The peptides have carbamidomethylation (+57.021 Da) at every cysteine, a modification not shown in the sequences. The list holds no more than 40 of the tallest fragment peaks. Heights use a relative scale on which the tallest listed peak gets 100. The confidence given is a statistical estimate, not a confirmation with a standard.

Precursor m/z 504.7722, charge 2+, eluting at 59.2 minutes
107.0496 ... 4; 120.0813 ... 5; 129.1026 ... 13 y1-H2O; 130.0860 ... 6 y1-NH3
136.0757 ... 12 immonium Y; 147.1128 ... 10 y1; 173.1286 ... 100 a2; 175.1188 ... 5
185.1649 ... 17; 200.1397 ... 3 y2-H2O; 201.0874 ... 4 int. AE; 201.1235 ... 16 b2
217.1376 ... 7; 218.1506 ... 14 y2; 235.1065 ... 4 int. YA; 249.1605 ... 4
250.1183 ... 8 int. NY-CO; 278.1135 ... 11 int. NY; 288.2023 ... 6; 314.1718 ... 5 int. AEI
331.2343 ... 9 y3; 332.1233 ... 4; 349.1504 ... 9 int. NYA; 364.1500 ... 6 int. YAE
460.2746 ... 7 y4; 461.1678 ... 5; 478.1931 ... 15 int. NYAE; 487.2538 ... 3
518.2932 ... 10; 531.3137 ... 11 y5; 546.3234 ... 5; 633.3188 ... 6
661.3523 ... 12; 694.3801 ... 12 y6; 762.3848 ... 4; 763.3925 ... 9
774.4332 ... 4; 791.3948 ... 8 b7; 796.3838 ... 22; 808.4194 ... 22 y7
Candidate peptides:
- SLNYAEIAK [99%]
Share of listed intensity explained: 70% | Bonds covered: 7 of 8 | Protein: Arabinose 5-phosphate isomerase (kdsD, A0AAI8QHB8) | Protein's organism: Helicobacter cinaedi | Observed mass: 1007.530 Da | Residues the ladder does not order: S1-L2

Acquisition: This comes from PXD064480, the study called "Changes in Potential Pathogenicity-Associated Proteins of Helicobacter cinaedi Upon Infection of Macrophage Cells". The sample comes from Helicobacter cinaedi CCUG 18818 = ATCC BAA-847. Sample details: strain: ATCC BAA-847. The digesting enzyme was trypsin. Data were collected on Q Exactive HF.